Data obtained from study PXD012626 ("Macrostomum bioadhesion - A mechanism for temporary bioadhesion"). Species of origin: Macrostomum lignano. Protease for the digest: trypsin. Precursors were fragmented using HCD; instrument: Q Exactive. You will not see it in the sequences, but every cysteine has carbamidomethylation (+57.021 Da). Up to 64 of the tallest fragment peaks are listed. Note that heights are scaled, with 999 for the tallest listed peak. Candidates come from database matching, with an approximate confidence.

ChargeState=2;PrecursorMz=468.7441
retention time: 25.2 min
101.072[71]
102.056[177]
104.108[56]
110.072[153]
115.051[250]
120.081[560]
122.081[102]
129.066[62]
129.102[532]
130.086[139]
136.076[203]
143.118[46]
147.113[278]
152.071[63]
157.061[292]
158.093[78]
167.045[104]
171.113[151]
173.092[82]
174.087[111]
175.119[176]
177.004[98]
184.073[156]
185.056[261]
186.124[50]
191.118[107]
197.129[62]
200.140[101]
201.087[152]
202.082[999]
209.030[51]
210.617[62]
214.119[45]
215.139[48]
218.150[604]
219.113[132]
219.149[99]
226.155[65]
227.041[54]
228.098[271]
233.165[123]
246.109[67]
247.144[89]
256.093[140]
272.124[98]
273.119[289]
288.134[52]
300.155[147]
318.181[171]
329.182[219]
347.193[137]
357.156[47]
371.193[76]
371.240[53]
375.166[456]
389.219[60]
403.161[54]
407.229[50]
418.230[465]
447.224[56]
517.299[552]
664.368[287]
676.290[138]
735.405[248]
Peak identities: 102.056 is imm(E), 120.081 is imm(F), 129.102 is y_1-H2O, 130.086 is y_1-NH3, 143.118 is int. VA-CO, 147.113 is y_1, 171.113 is int. VA, 173.092 is int. AE-CO, 174.087 is a_2, 184.073 is b_2-H2O, 185.056 is b_2-NH3, 191.118 is int. AF-CO, 200.140 is y_2-H2O, 201.087 is int. AE, 202.082 is b_2, 218.150 is y_2, 219.113 is int. AF, 219.149 is int. FV-CO, 247.144 is int. FV, 256.093 is b_3-NH3, 272.124 is int. AEA, 273.119 is b_3, 300.155 is int. VAE, 318.181 is int. AFV, 329.182 is y_3-H2O, 347.193 is y_3, 371.193 is int. VAEA, 389.219 is int. AFVA, 403.161 is b_4-NH3, 418.230 is y_4, 447.224 is int. FVAE, 517.299 is y_5, 664.368 is y_6, 735.405 is y_7
Candidate sequences:
1) SNAFVAEAK (0.99)
Modified residues: none
Formula: C41H65N11O14
Calculated monoisotopic mass: 935.4712 Da
Mass error: +2.6 ppm
Share of listed intensity explained: 70%
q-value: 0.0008
Precursor neutral mass: 935.474 Da
Order not shown by the fragments: S1-N2